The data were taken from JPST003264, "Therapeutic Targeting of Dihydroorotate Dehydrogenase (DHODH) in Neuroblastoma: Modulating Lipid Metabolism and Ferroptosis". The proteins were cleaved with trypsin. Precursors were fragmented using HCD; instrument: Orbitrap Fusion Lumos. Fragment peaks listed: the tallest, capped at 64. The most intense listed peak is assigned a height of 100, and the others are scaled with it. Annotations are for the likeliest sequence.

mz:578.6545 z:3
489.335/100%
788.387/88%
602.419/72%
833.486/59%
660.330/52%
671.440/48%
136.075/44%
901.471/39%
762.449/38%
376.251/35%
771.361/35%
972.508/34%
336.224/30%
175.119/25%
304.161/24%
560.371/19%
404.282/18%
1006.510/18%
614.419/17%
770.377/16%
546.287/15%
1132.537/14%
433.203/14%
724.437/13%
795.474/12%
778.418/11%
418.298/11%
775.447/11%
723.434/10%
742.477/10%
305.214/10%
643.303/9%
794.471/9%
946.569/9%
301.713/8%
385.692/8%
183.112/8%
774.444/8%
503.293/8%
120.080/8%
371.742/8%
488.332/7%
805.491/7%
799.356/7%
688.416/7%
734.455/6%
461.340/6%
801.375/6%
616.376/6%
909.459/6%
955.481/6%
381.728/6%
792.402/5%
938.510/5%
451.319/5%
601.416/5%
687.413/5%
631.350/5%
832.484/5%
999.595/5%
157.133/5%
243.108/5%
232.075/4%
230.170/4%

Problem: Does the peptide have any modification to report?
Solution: Affirmative: a TMTpro tag on the N-terminus and carbamidomethylation on C4.

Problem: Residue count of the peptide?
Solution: It contains 12 residues.

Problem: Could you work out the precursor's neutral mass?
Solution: 1732.942 Da, where the mass equals 3 times (m/z − 1.00728).

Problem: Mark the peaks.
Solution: 175.119 [y1], 304.161 [y2], 433.203 [y3], 546.287 [y4], 660.330 [y5], 788.387 [y6], 901.471 [y7], 972.508 [y8], 1132.537 [y9], 376.251 [b1], 489.335 [b2], 602.419 [b3], 762.449 [b4], 833.486 [b5], 946.569 [b6], 643.303 [y5-NH3], 770.377 [y6-H2O], 771.361 [y6-NH3], 385.692 [y6-H2O(2+)], 955.481 [y8-NH3], 461.340 [a2], 734.455 [a4], 805.491 [a5], 232.075 [int. C(+57.02)A], 243.108 [int. QN], 305.214 [tag ion]

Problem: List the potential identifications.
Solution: (+304.21)-AILC(+57.02)AIQNLEER (confidence 0.99)